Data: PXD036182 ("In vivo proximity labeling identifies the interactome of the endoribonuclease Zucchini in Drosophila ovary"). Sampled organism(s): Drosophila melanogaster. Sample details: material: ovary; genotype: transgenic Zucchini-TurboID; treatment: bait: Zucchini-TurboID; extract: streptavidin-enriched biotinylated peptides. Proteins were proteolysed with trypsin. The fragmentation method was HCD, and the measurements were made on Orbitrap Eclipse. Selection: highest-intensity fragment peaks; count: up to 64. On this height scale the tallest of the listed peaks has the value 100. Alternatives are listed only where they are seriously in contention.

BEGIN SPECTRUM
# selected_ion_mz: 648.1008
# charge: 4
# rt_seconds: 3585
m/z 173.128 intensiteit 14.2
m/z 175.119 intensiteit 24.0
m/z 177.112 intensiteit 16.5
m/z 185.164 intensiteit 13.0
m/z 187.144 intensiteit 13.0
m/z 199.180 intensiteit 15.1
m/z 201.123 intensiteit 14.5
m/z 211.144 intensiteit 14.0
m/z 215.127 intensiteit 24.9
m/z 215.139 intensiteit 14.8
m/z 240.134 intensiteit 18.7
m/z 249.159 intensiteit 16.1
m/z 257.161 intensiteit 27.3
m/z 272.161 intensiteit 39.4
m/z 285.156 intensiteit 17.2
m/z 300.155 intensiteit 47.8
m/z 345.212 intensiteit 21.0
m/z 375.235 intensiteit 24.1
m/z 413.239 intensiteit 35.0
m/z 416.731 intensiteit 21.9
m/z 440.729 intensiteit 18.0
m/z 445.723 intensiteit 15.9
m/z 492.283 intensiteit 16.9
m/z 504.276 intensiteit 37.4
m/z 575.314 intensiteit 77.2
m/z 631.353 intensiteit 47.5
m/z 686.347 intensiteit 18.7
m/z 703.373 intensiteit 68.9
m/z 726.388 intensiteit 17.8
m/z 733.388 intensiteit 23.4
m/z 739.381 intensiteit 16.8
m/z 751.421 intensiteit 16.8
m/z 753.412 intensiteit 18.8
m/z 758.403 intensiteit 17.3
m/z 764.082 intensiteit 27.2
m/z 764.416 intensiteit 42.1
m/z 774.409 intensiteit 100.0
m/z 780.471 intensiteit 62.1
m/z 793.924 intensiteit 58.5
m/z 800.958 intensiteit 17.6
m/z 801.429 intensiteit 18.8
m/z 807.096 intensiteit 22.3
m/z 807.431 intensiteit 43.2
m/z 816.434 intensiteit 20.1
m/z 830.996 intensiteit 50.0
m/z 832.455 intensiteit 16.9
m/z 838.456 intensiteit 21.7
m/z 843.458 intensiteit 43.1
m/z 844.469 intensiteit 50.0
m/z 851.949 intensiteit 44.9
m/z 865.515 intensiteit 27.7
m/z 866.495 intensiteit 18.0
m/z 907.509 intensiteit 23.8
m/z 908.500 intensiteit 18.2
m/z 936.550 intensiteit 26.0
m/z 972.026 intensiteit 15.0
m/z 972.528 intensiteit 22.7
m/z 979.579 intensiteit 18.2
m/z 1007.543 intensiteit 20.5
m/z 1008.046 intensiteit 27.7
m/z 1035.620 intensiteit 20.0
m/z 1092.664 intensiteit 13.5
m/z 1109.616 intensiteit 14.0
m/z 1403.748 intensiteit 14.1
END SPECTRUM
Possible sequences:
1) (+57.02)-IELYAEKVAARGLC(+57.02)AIAQAESLR | moderate, 70%
2) IE(+57.02)LYAEKVAARGLC(+57.02)AIAQAESLR | very weak, 10%
Positional isomers that this scan does not fully resolve.
Interpreted peaks for the leading candidate:
mz,ion
175.119,y1
375.235,y3
504.276,y4
575.314,y5
703.373,y6
774.409,y7
758.403,y14^2
793.924,y15^2
843.458,y16^2
907.509,y17^2
972.026,y18^2
1007.543,y19^2
726.388,y20^3
764.082,y21^3
807.096,y22^3
300.155,b2
413.239,b3
816.434,b14^2
851.949,b15^2
908.500,b16^2
1008.046,b18^2
686.347,y6-NH3
807.431,b14-H2O^2
272.161,a2
173.128,int SL-CO
201.123,int SL
764.416,y21^3 M+1
972.528,y18^2 M+1